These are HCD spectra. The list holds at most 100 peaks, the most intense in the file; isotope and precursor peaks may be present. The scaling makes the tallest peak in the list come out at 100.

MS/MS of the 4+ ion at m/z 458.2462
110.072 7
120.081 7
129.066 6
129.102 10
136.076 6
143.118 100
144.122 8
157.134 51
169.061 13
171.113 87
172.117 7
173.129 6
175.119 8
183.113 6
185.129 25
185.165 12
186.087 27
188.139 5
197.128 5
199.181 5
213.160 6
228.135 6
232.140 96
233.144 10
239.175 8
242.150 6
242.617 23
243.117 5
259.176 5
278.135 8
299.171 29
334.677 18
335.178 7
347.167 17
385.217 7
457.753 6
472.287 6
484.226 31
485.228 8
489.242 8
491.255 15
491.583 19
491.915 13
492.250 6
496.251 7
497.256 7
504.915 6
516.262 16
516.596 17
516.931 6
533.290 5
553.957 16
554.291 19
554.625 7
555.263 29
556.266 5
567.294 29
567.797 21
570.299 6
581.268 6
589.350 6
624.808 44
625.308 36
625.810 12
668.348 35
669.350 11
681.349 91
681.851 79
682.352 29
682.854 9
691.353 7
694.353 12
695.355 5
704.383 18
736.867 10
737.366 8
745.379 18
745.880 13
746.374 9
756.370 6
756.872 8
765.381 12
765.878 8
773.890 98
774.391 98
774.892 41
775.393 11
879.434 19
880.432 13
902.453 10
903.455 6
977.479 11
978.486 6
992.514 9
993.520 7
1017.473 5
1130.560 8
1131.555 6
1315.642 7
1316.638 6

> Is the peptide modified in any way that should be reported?
None.

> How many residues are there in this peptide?
Length: 17 residues.

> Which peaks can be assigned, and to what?
H immonium at 110.07; a2 at 143.12; a2+i at 144.12; internal AL-CO at 157.13; b2 at 171.11; b2+i at 172.12; y1 at 175.12; internal AL at 185.13; internal GQ at 186.09; y2 at 232.14; y2+i at 233.14; internal QL at 242.15; y4^2 at 242.62; y4^2+i at 243.12; y5^2 at 278.14; internal LGQ at 299.17; y6^2 at 334.68; y6^2+i at 335.18; y3 at 347.17; internal LDR at 385.22; y4 at 484.23; y4+i at 485.23; y9^2 at 489.24; y14^3 at 516.26; y14^3+i at 516.60; y14^3+2i at 516.93; y15^3 at 553.96; y15^3+i at 554.29; y15^3+2i at 554.63; y5 at 555.26; y5+i at 556.27; y10^2 at 567.29; y10^2+i at 567.80; y11^2 at 624.81; y11^2+i at 625.31; y11^2+2i at 625.81; y6 at 668.35; y6+i at 669.35; y12^2 at 681.35; y12^2+i at 681.85; y12^2+2i at 682.35; y12^2+3i at 682.85; y13-NH3^2 at 736.87; y13-NH3^2+i at 737.37; y13^2 at 745.38; y13^2+i at 745.88; y14-NH3^2 at 765.38; y14-NH3^2+i at 765.88; y14^2 at 773.89; y14^2+i at 774.39; y14^2+2i at 774.89; y14^2+3i at 775.39; y9 at 977.48; y9+i at 978.49

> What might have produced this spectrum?
* VALGQLDRPPDLAHDGR, probability 99%

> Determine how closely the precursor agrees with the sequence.
m/z (calc) = 458.2459; error = +0.7 ppm.